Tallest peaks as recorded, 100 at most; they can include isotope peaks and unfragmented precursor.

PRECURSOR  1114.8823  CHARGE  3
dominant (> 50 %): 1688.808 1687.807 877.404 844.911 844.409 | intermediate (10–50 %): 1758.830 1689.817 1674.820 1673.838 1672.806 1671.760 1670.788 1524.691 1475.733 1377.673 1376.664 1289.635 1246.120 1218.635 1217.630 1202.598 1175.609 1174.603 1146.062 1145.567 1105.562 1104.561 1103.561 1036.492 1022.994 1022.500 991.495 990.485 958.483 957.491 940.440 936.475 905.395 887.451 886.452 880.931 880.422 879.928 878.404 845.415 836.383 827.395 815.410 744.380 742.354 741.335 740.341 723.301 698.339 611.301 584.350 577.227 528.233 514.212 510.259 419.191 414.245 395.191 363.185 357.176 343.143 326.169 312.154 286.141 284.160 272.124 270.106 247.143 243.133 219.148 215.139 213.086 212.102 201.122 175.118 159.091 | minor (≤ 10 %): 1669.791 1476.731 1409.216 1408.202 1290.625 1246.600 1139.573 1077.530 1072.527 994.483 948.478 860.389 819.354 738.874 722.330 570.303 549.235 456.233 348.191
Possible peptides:
1. LENNGPDLSIFVGDLAPDVSDALLHETFSEK - 99%
Formula: C148H228N36O52 | Error: -1.6 ppm | Share of listed intensity explained: 65% | Cleavages seen: 20 of 30 | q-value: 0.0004 | Neutral mass: 3341.625 Da
Assignments: y15 13C at 1688.808, y15 at 1687.807, y7 at 877.404, y15 2+ 13C at 844.911, y15 2+ at 844.409, y15 13C2 at 1689.817, y8 at 990.485, internal-PD at 213.086, y12 at 1376.664, y7 13C at 878.404, y6 at 740.341, b2 at 243.133, y12 13C at 1377.673, y15 2+ 13C2 at 845.415, internal-FVGD at 419.191, b3 at 357.176, b8-NH3 at 836.383, y21 2+ 13C at 1146.062, y10 at 1174.603, y5 at 611.301, internal-PDV at 312.154, a2 at 215.139, y16 2+ 13C at 880.422, y16 at 1758.830, y19 2+ 13C at 1022.994, y8 13C at 991.495, y19 2+ at 1022.500, y9 at 1103.561, b7-NH3 at 723.301, internal-FV-CO at 219.148, y10 13C at 1175.609, internal-GDL at 286.141, y13 at 1475.733, b5 at 528.233, y21 2+ at 1145.567, internal-FV at 247.143, y16 2+ at 879.928, y15-NH3 at 1670.788, y11 at 1289.635, b10-NH3 at 1036.492, internal-PDVSD at 514.212, internal-LS at 201.122, internal-PDL at 326.169, y16 2+ 13C2 at 880.931, b9 at 940.440, y4 at 510.259, internal-GPD at 270.106, y3 at 363.185, internal-VGD at 272.124, y17 2+ at 936.475, y13 13C at 1476.731, y6-H2O at 722.330, y15-H2O at 1669.791, y26 2+ at 1408.202, internal-SIF at 348.191

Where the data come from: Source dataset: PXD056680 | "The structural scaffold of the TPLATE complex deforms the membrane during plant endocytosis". Derived from Arabidopsis thaliana. Digested with trypsin.